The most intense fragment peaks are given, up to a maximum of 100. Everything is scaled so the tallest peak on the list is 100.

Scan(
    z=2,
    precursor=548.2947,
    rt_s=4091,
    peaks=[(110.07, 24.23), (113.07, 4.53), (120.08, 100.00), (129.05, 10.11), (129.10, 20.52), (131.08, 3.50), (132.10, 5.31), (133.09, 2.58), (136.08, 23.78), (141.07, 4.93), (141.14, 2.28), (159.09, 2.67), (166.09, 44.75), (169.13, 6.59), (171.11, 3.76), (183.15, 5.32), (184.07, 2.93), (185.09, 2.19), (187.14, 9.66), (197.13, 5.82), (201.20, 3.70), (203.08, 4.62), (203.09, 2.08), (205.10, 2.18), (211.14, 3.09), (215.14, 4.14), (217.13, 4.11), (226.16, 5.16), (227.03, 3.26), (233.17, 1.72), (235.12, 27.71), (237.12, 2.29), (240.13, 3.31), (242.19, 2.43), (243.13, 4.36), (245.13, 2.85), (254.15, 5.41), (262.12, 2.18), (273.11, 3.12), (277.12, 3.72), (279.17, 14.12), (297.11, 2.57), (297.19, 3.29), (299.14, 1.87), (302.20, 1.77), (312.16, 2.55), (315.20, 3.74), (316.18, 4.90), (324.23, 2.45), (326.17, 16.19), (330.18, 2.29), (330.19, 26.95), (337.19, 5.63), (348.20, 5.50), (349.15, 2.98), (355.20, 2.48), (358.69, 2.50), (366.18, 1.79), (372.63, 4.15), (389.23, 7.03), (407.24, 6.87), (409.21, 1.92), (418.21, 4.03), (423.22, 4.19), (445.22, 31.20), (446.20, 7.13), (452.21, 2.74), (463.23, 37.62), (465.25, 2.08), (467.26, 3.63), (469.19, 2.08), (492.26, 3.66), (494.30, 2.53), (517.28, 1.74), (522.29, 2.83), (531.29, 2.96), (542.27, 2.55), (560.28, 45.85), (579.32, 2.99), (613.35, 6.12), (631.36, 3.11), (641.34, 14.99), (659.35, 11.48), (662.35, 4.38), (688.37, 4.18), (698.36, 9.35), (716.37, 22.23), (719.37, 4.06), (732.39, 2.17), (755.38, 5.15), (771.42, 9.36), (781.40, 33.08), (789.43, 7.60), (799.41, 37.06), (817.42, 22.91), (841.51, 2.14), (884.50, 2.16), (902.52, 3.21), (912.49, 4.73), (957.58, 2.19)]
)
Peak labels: 166.09 y1, 279.17 y2, 235.12 b2, 348.20 b3, 463.23 b4, 560.28 b5, 659.35 b6, 330.18 b6 2+, 716.37 b7, 358.69 b7 2+, 817.42 b8, 409.21 b8 2+, 330.19 b3-H2O, 445.22 b4-H2O, 542.27 b5-H2O, 641.34 b6-H2O, 698.36 b7-H2O, 799.41 b8-H2O, 912.49 b9-H2O, 631.36 a6, 688.37 a7, 789.43 a8, 169.13 internal PV-CO, 183.15 internal PL-CO, 187.14 internal TL-CO, 197.13 internal PV, 211.14 internal PL, 215.14 internal TL, 254.15 internal PVG, 312.16 internal DPV, 326.17 internal PLD, 355.20 internal PVGT, 423.22 internal PLDP, 522.29 internal PLDPV, 579.32 internal PLDPVG, 110.07 immonium H, 120.08 immonium F
Candidate sequences:
#1 HPLDPVGTLF, very strong
Theoretical neutral mass: 1094.5760 Da
Precursor error: -1.1 ppm
Intensity explained: 66%
Bonds covered: 8 of 9
Species: Homo sapiens
Residues the ladder does not order: H1-P2

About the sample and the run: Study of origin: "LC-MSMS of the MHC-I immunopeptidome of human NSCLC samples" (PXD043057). The sample originates from Homo sapiens. Experimental condition: material: lung tumor tissue; clinical group: non-small cell lung carcinoma; extract: MHC class I immunoprecipitation (W6/32), eluted peptides. The spectra come from peptides that were not subjected to protease digestion. The data come from orbitrap.